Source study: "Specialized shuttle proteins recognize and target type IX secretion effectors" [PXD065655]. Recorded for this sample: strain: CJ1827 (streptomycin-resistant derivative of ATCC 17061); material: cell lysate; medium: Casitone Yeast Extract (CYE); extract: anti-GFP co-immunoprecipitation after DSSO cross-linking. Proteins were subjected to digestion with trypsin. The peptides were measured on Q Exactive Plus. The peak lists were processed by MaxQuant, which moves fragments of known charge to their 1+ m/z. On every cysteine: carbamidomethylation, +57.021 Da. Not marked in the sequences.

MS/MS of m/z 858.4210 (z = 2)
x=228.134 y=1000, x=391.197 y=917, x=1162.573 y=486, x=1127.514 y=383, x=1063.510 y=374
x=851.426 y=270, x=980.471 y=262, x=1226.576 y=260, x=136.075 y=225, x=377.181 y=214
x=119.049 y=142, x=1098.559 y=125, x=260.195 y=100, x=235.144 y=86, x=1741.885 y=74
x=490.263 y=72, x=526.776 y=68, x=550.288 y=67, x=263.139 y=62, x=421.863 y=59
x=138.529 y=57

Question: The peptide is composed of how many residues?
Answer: Residue count: 15.

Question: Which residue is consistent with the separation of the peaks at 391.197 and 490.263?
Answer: Measured gap 99.066 versus residue mass 99.068: a match to valine (V).

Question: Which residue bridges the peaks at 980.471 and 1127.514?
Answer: The gap equals 147.043 and corresponds to methionine (M) with oxidation, which has a residue mass of 147.035.

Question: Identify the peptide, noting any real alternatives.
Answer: LNYVVM[+15.9949]ETGNTAM[+15.9949]IK [99%]

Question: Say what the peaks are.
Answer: [(136.075, "imm. Y"), (228.134, "b2"), (235.144, "int(YV-28)"), (260.195, "y2"), (263.139, "int(YV)"), (377.181, "int(NYV)"), (391.197, "b3"), (490.263, "b4"), (851.426, "y8"), (980.471, "y9"), (1063.510, "y10-64"), (1127.514, "y10"), (1162.573, "y11-64"), (1226.576, "y11")]

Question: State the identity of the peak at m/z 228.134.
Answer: m/z: 228.134 | Ion: b2 | Description: the first 2 residues (LN), charge 1+

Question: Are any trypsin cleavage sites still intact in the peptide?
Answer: Missed cleavages: none.